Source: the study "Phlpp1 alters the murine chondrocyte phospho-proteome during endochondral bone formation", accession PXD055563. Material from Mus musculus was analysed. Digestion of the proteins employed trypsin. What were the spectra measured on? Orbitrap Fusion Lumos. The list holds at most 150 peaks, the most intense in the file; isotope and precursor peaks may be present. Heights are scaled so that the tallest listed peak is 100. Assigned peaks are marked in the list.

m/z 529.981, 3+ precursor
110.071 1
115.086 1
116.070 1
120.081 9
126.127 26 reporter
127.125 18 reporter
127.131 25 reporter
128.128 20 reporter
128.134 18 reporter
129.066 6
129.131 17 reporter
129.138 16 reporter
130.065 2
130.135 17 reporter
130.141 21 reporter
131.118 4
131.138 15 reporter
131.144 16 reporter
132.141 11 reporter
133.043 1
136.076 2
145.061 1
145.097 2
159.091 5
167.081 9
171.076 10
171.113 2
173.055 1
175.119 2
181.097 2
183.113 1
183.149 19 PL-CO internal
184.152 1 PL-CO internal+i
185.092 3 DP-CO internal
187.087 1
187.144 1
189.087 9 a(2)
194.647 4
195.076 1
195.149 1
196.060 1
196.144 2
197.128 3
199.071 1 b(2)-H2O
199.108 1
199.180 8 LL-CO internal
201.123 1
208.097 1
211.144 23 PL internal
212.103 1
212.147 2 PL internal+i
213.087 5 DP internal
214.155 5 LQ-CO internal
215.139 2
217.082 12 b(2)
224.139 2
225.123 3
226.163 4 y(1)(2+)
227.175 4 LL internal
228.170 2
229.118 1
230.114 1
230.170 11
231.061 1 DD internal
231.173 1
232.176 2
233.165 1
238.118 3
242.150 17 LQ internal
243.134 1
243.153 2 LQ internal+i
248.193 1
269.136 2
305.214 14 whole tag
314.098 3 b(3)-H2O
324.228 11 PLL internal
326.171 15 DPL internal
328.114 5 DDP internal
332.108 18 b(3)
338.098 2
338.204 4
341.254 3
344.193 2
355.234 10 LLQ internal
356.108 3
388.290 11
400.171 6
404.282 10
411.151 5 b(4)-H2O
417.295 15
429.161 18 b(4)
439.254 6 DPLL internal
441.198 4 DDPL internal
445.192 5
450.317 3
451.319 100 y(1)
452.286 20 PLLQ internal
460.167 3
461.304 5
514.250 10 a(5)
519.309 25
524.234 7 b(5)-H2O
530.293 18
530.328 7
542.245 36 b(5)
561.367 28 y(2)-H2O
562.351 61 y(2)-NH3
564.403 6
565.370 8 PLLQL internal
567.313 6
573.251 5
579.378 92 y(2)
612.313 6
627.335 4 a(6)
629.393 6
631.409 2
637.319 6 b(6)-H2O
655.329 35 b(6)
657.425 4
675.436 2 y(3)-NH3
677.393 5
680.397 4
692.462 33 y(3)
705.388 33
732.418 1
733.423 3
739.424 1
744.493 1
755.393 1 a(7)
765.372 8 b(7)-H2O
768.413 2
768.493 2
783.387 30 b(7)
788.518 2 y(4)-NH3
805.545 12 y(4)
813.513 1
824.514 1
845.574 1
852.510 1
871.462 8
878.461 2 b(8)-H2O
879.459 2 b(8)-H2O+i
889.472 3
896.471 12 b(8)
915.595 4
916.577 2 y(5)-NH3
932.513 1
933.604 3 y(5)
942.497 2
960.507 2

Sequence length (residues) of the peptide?
11 amino acid residues.

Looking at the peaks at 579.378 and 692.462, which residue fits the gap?
The residue matching the gap of 113.084 is leucine or isoleucine (L/I), residue mass 113.084.

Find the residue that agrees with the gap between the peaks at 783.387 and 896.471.
Difference 113.084, in line with leucine or isoleucine (L/I) (residue mass 113.084).

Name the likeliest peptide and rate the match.
1. TDDPLLQLLQK(tmtpro) [99%]

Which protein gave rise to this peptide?
m7GpppX diphosphatase (Dcps, Q9DAR7), residues 322 to 332.

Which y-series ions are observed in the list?
y1, y2, y3, y4 and y5.

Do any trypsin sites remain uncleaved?
Count: 0.

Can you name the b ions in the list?
b2, b3, b4, b5, b6, b7 and b8.